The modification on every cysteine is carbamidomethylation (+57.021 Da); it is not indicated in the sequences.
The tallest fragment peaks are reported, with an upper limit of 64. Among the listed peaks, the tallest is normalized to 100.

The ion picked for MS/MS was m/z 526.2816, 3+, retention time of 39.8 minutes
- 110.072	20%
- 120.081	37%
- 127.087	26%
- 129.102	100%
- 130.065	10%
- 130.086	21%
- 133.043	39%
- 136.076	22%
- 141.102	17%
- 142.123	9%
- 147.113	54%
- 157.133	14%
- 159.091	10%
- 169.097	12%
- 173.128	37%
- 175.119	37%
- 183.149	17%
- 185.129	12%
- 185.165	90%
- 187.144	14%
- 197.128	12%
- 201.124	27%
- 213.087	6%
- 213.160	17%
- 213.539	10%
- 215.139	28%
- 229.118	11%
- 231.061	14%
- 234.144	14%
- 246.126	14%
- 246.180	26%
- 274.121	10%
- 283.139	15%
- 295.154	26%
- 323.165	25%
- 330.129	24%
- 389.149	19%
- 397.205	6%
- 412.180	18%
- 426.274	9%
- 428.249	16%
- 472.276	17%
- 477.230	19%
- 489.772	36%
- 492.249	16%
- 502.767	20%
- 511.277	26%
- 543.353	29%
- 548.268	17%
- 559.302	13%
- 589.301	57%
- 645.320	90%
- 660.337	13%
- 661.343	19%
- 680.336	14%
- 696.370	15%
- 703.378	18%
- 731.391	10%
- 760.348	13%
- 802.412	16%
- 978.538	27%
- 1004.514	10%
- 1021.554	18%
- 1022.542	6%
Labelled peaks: 147.113 is y1 | 246.180 is y2 | 472.276 is y4 | 559.302 is y5 | 696.370 is y6 | 1021.554 is y9 | 511.277 is y9(2+) | 213.160 is b2 | 129.102 is y1-H2O | 130.086 is y1-NH3 | 1004.514 is y9-NH3 | 502.767 is y9-NH3(2+) | 185.165 is a2 | 330.129 is int. VDD | 110.072 is imm H
Peptide: LVDDLPGK(carb)HSPEVK
Probability: 0.75
Competing matches: (carb)-LVDDLPGKHSPEVK (0.15)
The peaks do not settle the modification site.
Species: Dreissena polymorpha | Precursor neutral mass: 1575.823 Da

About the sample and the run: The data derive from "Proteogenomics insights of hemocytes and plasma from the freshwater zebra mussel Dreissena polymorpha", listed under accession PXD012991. Organism: Dreissena polymorpha. The peptides result from digestion with trypsin. Data were collected on Q Exactive.